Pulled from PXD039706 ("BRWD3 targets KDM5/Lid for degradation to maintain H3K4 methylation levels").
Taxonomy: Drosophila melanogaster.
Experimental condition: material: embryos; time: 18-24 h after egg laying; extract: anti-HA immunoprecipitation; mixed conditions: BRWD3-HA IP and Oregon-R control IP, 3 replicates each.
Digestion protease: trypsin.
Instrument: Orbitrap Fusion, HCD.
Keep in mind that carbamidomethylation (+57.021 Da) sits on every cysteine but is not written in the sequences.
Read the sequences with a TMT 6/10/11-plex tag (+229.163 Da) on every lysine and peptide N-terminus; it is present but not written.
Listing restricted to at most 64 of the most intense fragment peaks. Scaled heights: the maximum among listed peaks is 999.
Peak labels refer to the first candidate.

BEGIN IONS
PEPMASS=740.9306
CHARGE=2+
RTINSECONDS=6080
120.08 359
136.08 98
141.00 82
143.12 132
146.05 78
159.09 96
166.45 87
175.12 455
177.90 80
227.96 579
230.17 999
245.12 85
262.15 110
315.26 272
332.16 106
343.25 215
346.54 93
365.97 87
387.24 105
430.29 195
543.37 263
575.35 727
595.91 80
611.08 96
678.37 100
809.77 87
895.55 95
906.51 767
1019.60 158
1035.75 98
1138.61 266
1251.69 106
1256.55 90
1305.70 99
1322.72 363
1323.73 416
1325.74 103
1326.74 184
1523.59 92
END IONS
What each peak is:
m/z 175.12: y1 +R
m/z 262.15: y2 +S
m/z 575.35: y5 +LLS
m/z 1138.61: y10
m/z 343.25: b1 +I
m/z 430.29: b2 +S
m/z 543.37: b3 +L
m/z 906.51: b6 +FTD
m/z 1019.60: b7 +L
m/z 245.12: y2-17
m/z 332.16: y3-17
m/z 315.26: a1
m/z 120.08: immonium F
m/z 230.17: cleaved tag
Ranked matches:
1. ISLFTDLLSSR (0.99)
PTMs: only the fixed ones
Theoretical neutral mass: 1479.8500 Da
Share of listed intensity explained: 59%
Backbone bonds with an ion: 7 of 10